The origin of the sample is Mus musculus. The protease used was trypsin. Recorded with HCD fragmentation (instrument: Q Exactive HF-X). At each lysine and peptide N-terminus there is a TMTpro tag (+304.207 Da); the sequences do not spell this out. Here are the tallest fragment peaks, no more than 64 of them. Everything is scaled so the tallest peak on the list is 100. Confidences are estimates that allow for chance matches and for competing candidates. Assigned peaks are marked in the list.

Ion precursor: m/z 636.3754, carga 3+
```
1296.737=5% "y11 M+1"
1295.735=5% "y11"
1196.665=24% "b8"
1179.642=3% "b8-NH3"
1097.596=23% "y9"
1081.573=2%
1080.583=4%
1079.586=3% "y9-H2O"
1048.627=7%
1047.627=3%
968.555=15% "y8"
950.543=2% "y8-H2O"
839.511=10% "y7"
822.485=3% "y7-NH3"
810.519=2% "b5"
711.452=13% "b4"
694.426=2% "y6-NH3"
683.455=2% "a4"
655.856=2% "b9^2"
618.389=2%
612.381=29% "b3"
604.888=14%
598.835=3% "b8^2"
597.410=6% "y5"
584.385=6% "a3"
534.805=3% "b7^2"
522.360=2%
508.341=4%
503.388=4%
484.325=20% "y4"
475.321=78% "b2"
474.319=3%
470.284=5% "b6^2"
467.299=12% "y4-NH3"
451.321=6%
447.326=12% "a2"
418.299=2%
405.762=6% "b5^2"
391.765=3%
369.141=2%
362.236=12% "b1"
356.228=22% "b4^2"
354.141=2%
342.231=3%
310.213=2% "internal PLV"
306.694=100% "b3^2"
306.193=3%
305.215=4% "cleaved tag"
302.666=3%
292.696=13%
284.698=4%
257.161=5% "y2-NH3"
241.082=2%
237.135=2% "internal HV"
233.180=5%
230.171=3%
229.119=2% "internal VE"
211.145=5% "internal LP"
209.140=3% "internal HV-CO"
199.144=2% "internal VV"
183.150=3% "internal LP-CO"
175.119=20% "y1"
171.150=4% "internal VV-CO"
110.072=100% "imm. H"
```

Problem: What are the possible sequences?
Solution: GIHVVEEQNLPLVR [firm]

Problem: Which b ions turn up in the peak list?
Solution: b1, b2, b3, b4, b5, b6, b7, b8 and b9.

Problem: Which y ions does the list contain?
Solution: y1, y4, y5, y7, y8, y9 and y11.

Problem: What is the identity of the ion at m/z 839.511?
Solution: At m/z 839.511 the ion is y7, which denotes the last 7 residues (QNLPLVR), charge 1+.